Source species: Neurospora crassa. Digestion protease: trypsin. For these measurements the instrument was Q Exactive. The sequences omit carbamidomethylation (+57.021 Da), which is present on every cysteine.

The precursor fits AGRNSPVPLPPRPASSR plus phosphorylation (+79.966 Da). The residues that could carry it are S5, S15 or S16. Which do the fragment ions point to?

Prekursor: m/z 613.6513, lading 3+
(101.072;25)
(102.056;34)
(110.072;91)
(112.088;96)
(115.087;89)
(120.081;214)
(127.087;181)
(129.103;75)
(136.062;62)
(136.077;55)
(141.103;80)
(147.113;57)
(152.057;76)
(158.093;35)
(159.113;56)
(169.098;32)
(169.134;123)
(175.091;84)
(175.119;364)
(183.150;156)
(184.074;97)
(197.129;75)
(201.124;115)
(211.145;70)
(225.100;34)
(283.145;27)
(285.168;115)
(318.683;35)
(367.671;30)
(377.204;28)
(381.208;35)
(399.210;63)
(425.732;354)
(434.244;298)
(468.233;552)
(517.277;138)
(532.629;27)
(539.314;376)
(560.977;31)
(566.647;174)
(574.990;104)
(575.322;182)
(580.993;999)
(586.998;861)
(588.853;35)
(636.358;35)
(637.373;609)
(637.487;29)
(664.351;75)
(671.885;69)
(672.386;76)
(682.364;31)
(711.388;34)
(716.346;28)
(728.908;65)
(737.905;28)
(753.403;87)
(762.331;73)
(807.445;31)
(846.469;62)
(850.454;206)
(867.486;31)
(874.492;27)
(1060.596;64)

The position is S5, as in AGRNS[+79.9663]PVPLPPRPASSR. The signal assigned to y8++ at 434.244, y10++ at 539.314 and y12++ at 637.373 is compatible with S5 and not with S15. It is S5, and not S16, that fits y8++ at 434.244, y10++ at 539.314 and y12++ at 637.373.

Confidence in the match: high, 99%
Peak assignments: 175.119 y1 +R; 517.277 y5; 867.486 y8 +PPR; 434.244 y8++; 539.314 y10++ +PL; 588.853 y11++ +V; 637.373 y12++ +P; 285.168 b3 +AGR; 399.210 b4 +N; 762.331 b7 +S[+79.9663]PV; 158.093 y1-NH3; 753.403 y7-NH3; 377.204 y7-NH3++; 850.454 y8-NH3; 425.732 y8-NH3++; 1060.596 y10-NH3; 671.885 y13-H3PO4++; 728.908 y14-H3PO4++; 468.233 b5-H3PO4; 283.145 b6-H3PO4++; 664.351 b7-H3PO4; 381.208 b8-H3PO4++; 874.492 b9-H3PO4; 101.072 a2; 580.993 precursor-H3PO4+++; 141.103 PA-CO internal; 169.098 PA internal; 169.134 PV-CO internal; 183.150 PL-CO internal; 197.129 PV internal; 211.145 PL internal; 112.088 immonium R-NH3; 672.386 y13-H3PO4++ 13C